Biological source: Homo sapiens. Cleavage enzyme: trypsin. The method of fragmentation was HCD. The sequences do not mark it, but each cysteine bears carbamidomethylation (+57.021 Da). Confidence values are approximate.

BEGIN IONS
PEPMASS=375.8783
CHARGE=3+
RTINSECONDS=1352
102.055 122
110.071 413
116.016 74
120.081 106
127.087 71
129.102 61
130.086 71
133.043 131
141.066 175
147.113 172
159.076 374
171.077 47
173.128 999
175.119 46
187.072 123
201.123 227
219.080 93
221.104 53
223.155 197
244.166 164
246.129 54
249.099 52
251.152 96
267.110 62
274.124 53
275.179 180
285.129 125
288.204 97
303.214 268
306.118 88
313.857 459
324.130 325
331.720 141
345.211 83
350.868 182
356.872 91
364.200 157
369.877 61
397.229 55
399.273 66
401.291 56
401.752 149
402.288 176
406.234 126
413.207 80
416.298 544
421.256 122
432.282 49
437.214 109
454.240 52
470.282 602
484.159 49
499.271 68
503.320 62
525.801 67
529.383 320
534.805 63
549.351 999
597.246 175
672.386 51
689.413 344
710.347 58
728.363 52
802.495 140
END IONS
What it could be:
#1 GEHICLIRK, probability 99%
PTMs: only the fixed ones
Calculated mass: 1124.6124 Da
Precursor error: +0.6 ppm
Share of listed intensity explained: 55%
Source protein: Vinexin (SORBS3, O60504)
Position in protein: 478-486
Protein's organism: Homo sapiens
Order taken from the database: none
Ions assigned:
102.055 E immonium
110.071 H immonium
129.102 y1-H2O
130.086 y1-NH3
133.043 C(cam) immonium
147.113 y1
159.076 a2
187.072 b2
223.155 int HI-CO
246.129 int IC-CO
249.099 int EH-H2O
251.152 int HI
267.110 int EH
274.124 int IC
303.214 y2
306.118 b3-H2O
313.857 y7+++
324.130 b3
345.211 y5++
356.872 y8+++
369.877 prec-H2O+++
399.273 y3-NH3
401.752 y6++
416.298 y3
437.214 b4
470.282 y7++
525.801 y8-H2O++
529.383 y4
534.805 y8++
597.246 b5
672.386 y5-NH3
689.413 y5
802.495 y6